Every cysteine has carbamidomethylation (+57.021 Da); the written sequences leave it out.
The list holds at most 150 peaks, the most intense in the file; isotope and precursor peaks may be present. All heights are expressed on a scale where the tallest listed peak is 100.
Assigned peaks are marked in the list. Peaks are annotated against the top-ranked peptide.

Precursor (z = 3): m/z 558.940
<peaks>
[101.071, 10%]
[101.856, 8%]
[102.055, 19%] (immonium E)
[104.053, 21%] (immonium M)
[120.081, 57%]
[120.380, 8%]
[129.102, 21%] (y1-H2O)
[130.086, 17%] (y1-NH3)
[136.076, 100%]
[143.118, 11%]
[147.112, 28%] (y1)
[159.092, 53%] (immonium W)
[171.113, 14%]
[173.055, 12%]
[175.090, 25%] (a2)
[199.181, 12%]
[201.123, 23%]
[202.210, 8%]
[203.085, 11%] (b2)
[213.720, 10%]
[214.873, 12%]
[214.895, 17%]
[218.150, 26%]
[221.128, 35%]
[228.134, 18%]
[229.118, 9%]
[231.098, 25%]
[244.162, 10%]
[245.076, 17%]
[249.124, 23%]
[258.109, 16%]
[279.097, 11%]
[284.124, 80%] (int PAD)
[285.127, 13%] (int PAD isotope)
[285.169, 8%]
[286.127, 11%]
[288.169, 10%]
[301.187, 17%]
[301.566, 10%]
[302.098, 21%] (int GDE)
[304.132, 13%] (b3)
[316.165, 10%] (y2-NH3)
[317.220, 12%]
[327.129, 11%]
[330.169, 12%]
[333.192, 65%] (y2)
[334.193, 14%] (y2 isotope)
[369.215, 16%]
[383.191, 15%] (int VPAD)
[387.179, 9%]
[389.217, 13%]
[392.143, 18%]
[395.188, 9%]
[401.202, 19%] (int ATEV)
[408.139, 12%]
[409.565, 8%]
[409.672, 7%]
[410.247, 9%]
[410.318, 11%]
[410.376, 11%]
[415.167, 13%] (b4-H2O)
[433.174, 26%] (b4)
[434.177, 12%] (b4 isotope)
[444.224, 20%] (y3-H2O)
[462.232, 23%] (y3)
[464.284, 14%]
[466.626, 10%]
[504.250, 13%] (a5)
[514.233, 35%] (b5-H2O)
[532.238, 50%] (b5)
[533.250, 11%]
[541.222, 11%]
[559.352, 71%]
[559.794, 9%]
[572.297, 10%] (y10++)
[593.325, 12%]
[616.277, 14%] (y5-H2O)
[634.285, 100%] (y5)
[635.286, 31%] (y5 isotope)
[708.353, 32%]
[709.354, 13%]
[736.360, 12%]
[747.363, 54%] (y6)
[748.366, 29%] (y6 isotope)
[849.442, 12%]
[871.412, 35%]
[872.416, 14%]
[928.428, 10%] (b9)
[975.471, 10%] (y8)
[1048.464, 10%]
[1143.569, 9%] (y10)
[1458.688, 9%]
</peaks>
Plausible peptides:
  MATEVPADILGDEWK [high]
Modifications: none
Calculated mass: 1673.7971 Da
Intensity explained: 48%
Cleavages seen: 10 of 14
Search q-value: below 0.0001
From protein: 40S ribosomal protein S6 (DPMN_110450, A0A9D4KD07)
Location: 32-46
Precursor neutral mass: 1673.798 Da
Order not shown by the fragments: M1-A2, P6-A7, D8-I9, G11-D12
Probable second peptide in the scan: TFVQESIYDEFVAK [z=3] - y2 (218.15), b2 (249.12), y3 (317.22), y4 (464.28), y5 (593.33), y6 (708.35), y7 (871.41)

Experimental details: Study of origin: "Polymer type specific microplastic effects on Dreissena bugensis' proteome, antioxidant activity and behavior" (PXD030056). Species: Dreissena rostriformis bugensis. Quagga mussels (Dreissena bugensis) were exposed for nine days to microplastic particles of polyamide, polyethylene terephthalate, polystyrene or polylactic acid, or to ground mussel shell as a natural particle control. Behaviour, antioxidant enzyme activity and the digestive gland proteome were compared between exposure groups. Experimental condition: material: digestive gland. The proteins were cleaved with trypsin. Spectrometer: Q Exactive HF-X.